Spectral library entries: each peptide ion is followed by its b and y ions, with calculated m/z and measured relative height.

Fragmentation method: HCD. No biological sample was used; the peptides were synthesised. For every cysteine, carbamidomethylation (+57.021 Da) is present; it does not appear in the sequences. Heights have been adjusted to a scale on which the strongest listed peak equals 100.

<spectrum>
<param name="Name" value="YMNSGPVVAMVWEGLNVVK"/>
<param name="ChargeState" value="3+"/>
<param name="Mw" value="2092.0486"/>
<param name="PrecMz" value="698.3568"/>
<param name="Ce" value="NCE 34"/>
<moz>147.113 173.128 246.181 345.250 409.154 459.293 472.764 496.186 553.208 572.377 629.398 650.260 749.329 758.441 848.397 919.434 944.520 1043.588 1050.475 1149.543 1174.629 1245.666 1344.734</moz>
<intensity>18 5 20 9 7 21 5 3 11 7 72 4 32 58 17 23 100 38 9 7 18 17 5</intensity>
<annotation>"y1" "y3(2+)" "y2" "y3" "b3" "y4" "y8(2+)" "b4" "b5" "y5" "y6" "b6" "b7" "y7" "b8" "b9" "y8" "y9" "b10" "b11" "y10" "y11" "y12"</annotation>
</spectrum>

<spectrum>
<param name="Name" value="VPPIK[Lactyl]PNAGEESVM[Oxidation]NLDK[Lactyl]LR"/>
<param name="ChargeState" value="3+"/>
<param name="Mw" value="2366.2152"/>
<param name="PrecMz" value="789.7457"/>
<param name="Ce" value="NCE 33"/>
<moz>175.119 197.128 288.203 407.265 445.261 473.771 488.319 489.258 538.792 603.346 607.381 716.430 830.473 889.514 940.459 946.536 977.508 1075.578 1076.577 1163.609 1204.621 1291.653 1292.651 1478.716</moz>
<intensity>100 23 43 8 11 8 41 26 5 53 70 25 64 27 10 16 61 21 30 17 9 14 8 8</intensity>
<annotation>"y1" "b2" "y2" "b4" "b8(2+)" "b9(2+)" "y3" "y7(2+)" "y8(2+)" "y4" "b5" "y5" "y6" "b8" "b17(2+)" "b9" "y7" "b10" "y8" "y9" "b11" "b12" "y10" "y12"</annotation>
</spectrum>

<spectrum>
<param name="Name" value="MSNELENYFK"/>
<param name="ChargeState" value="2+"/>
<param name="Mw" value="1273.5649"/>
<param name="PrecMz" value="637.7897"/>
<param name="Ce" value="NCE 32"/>
<moz>147.113 219.080 294.181 333.123 457.245 462.165 471.732 571.287 700.330 813.414 942.457 981.398 1056.500 1143.532</moz>
<intensity>63 56 68 14 24 17 5 55 100 59 30 5 39 60</intensity>
<annotation>"y1" "b2" "y2" "b3" "y3" "b4" "y7(2+)" "y4" "y5" "y6" "y7" "b8" "y8" "y9"</annotation>
</spectrum>

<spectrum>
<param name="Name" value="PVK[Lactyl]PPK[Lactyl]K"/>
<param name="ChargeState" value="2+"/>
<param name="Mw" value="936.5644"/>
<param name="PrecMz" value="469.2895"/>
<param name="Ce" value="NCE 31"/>
<moz>147.113 197.128 247.652 347.229 371.229 396.237 397.245 420.763 444.282 494.297 541.334 741.451 791.466 840.519</moz>
<intensity>15 24 1 7 13 1 34 4 17 2 100 46 5 7</intensity>
<annotation>"y1" "b2" "b4(2+)" "y2" "y5(2+)" "b6(2+)" "b3" "y6(2+)" "y3" "b4" "y4" "y5" "b6" "y6"</annotation>
</spectrum>

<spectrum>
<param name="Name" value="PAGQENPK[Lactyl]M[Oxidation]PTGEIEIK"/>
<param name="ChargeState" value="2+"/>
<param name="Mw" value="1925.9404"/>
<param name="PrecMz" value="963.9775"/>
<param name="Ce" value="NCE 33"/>
<moz>147.113 169.097 226.119 260.197 354.177 389.239 483.220 502.324 597.263 665.850 688.388 789.435 886.488 894.432 1033.523 1041.467 1239.567 1296.589 1330.692 1425.631 1444.735</moz>
<intensity>31 19 25 34 39 18 51 21 53 9 25 6 100 19 20 21 5 34 42 15 9</intensity>
<annotation>"y1" "b2" "b3" "y2" "b4" "y3" "b5" "y4" "b6" "y11(2+)" "y6" "y7" "y8" "b8" "y9" "b9" "b11" "b12" "y11" "b13" "y12"</annotation>
</spectrum>

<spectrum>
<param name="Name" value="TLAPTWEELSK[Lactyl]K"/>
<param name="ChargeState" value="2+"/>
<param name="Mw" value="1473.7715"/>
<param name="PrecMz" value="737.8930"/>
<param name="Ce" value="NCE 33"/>
<moz>147.113 215.139 286.176 347.229 383.229 434.261 496.258 546.782 547.345 595.309 630.827 676.388 799.398 805.430 928.441 991.509 1092.557 1189.610 1260.647</moz>
<intensity>11 100 15 14 3 24 2 2 18 36 9 22 2 30 1 49 35 63 25</intensity>
<annotation>"y1" "b2" "b3" "y2" "b4" "y3" "y7(2+)" "y8(2+)" "y4" "y9(2+)" "y10(2+)" "y5" "b7" "y6" "b8" "y7" "y8" "y9" "y10"</annotation>
</spectrum>

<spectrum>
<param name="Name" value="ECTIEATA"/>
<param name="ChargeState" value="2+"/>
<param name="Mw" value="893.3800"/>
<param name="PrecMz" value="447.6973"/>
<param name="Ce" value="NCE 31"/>
<moz>191.103 262.140 290.081 391.128 504.212 633.255 704.292 805.340</moz>
<intensity>100 14 24 40 22 18 24 14</intensity>
<annotation>"y2" "y3" "b2" "b3" "b4" "b5" "b6" "b7"</annotation>
</spectrum>

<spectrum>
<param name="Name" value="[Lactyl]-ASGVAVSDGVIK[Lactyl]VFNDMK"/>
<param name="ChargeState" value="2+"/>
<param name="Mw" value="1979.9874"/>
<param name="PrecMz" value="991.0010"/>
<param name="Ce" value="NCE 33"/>
<moz>147.113 278.153 288.119 387.187 393.180 507.223 654.292 753.360 953.476 1066.560 1165.629 1222.650 1337.677 1424.709 1523.777 1594.815</moz>
<intensity>79 17 10 13 13 30 79 40 65 51 17 38 32 100 41 34</intensity>
<annotation>"y1" "y2" "b3" "b4" "y3" "y4" "y5" "y6" "y7" "y8" "y9" "y10" "y11" "y12" "y13" "y14"</annotation>
</spectrum>

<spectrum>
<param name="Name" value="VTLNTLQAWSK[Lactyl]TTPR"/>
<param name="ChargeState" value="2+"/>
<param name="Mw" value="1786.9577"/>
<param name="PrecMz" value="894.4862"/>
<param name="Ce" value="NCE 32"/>
<moz>175.119 201.123 272.172 314.207 373.219 428.250 474.267 529.298 642.382 674.383 680.865 708.380 761.415 770.441 794.428 841.478 947.495 1018.532 1027.557 1114.589 1146.590 1259.674 1360.722 1474.765 1587.849</moz>
<intensity>26 33 54 7 20 12 20 10 5 18 1 3 52 2 1 4 71 95 3 1 100 42 26 18 3</intensity>
<annotation>"y1" "b2" "y2" "b3" "y3" "b4" "y4" "b5" "b6" "y5" "y11(2+)" "b12(2+)" "y6" "b7" "y13(2+)" "b8" "y7" "y8" "b9" "b10" "y9" "y10" "y11" "y12" "y13"</annotation>
</spectrum>

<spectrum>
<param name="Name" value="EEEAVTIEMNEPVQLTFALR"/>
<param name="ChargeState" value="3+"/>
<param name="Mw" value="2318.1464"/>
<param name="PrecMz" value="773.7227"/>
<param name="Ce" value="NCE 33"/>
<moz>175.119 259.092 359.240 388.135 459.172 506.309 558.241 607.356 659.288 720.440 774.398 848.499 901.415 947.567 1044.620 1173.663 1287.706</moz>
<intensity>54 17 12 15 13 20 11 49 10 32 33 51 10 16 100 13 18</intensity>
<annotation>"y1" "b2" "y3" "b3" "b4" "y4" "b5" "y5" "b6" "y6" "y13(2+)" "y7" "b8" "y8" "y9" "y10" "y11"</annotation>
</spectrum>

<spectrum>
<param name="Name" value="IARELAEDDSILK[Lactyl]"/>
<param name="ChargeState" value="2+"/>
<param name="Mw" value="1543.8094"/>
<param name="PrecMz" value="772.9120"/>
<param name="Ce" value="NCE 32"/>
<moz>185.128 219.134 332.218 341.230 392.222 445.302 446.219 449.735 470.272 507.249 532.334 538.280 550.765 583.356 607.307 654.393 762.388 783.436 898.463 1013.490 1075.552 1100.522 1204.594 1213.606 1326.690 1360.695</moz>
<intensity>2 100 94 4 1 3 1 1 1 6 2 1 13 5 1 5 1 10 11 14 1 33 1 34 22 1</intensity>
<annotation>"b2" "y1" "y2" "b3" "b7(2+)" "y3" "y7(2+)" "b8(2+)" "b4" "b9(2+)" "y4" "y9(2+)" "b10(2+)" "b5" "b11(2+)" "b6" "y6" "b7" "b8" "b9" "y9" "b10" "y10" "b11" "b12" "y11"</annotation>
</spectrum>

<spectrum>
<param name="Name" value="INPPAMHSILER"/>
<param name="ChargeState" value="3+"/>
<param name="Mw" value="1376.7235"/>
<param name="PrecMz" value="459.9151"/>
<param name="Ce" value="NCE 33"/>
<moz>175.119 228.134 304.162 377.714 417.246 443.234 478.753 527.279 530.330 575.805 617.362 754.421 885.461 956.498 1053.551</moz>
<intensity>56 26 9 29 22 14 16 100 18 73 66 58 30 34 56</intensity>
<annotation>"y1" "b2" "y2" "y6(2+)" "y3" "y7(2+)" "y8(2+)" "y9(2+)" "y4" "y10(2+)" "y5" "y6" "y7" "y8" "y9"</annotation>
</spectrum>